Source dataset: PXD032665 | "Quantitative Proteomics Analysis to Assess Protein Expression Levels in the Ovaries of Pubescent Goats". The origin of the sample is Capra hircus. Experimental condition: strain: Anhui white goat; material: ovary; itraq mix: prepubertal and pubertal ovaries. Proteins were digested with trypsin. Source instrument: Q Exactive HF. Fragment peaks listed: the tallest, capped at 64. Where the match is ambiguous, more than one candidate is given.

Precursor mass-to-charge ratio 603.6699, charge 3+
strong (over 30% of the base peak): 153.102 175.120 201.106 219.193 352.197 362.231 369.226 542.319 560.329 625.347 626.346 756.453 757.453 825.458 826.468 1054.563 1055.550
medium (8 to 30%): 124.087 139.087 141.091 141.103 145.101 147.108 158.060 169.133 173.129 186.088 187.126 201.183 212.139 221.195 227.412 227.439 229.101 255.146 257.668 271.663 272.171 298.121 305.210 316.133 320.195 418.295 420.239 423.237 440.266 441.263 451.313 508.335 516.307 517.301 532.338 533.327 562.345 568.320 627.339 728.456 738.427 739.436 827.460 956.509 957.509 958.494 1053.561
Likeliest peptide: [+304.2054]-GPTPVPMSLGQAPPR, probability 0.99
Modifications: an iTRAQ 8-plex tag on the N-terminus
Formula: C73[13C]7H133N22[15N]O22S
Mass error: -2.4 ppm
Precursor neutral mass: 1807.988 Da
Order taken from the database: P2-T3, P4-V5
Matched peaks: 175.120: y1+, 272.171: y2+, 369.226: y3+, 440.266: y4+, 568.320: y5+, 625.347: y6+, 738.427: y7+, 825.458: y8+, 956.509: y9+, 1053.561: y10+, 362.231: b1+, 560.329: b3+, 756.453: b5+, 255.146: y2-NH3+, 352.197: y3-NH3+, 423.237: y4-NH3+, 542.319: b3-H2O+, 532.338: a3+, 298.121: int. PMS-H2O, 316.133: int. PMS